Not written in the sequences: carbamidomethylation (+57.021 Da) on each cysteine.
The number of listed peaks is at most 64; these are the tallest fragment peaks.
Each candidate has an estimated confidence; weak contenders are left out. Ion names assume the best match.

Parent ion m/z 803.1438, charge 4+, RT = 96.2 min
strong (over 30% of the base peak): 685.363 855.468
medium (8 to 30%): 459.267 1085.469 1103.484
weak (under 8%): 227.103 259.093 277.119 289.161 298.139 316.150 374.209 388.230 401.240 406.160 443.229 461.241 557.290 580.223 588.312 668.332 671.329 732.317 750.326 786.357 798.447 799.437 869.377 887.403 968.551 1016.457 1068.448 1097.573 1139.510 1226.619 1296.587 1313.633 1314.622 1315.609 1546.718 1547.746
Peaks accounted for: 289.161 y2, 388.230 y3, 459.267 y4, 588.312 y5, 685.363 y6, 798.447 y7, 855.468 y8, 968.551 y9, 1097.573 y10, 1226.619 y11, 1547.746 y14, 316.150 b3, 557.290 b5, 671.329 b6, 786.357 b7, 887.403 b8, 1016.457 b9, 1103.484 b10, 1313.633 b12, 668.332 y6-NH3, 298.139 b3-H2O, 1085.469 b10-H2O, 1296.587 b12-NH3, 1546.718 b14-NH3, 227.103 PE internal, 259.093 EE internal, 277.119 FE internal, 374.209 PLY internal, 406.160 FEE internal, 461.241 SPLY internal
Proposed sequence: LSDLQNDTESPLYSVSSFEELGLPEAVNR
Estimated probability: 99%
Modified residues: none; Chemical formula: C139H217N35O52; Calculated mass: 3208.5412 Da; Error: +1.5 ppm; Explained intensity: 92%; Protein's organism: Sordaria macrospora; Neutral mass: 3208.546 Da; Order not shown by the fragments: L1-D3, L4-Q5, P11-L12, Y13-V15, S16-F18, N28-R29

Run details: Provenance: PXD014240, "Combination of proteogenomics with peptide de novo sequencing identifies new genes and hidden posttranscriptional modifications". Derived from Sordaria macrospora. The digest was prepared with trypsin.